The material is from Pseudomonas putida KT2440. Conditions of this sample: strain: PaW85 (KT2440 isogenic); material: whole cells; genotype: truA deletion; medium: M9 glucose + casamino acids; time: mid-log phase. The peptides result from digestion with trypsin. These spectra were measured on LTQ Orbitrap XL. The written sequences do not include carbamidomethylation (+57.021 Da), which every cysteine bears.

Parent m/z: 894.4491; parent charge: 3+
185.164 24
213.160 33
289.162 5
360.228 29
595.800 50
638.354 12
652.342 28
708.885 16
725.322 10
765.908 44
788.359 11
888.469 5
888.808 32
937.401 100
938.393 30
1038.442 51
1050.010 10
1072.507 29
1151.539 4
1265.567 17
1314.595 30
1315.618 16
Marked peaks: a2 (185.164), b2 (213.160), y3 (289.162), b11++ (595.800), b12++ (652.342), b13++ (708.885), y7 (725.322), b14++ (765.908), y9 (937.401), y10 (1038.442), y11 (1151.539), y12 (1265.567)
Likeliest peptide: VLDLSHTHVMGILNITPDSFSDGGR
Reliability: 0.90
Modifications: none
Monoisotopic mass: 2680.3279 Da
Error: -0.9 ppm
Bond coverage: 9 of 24
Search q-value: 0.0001
Protein match: Dihydropteroate synthase (folP, Q88DV2)
Order not shown by the fragments: V1-L2, D3-G11, P17-D18, S19-D22, G23-R25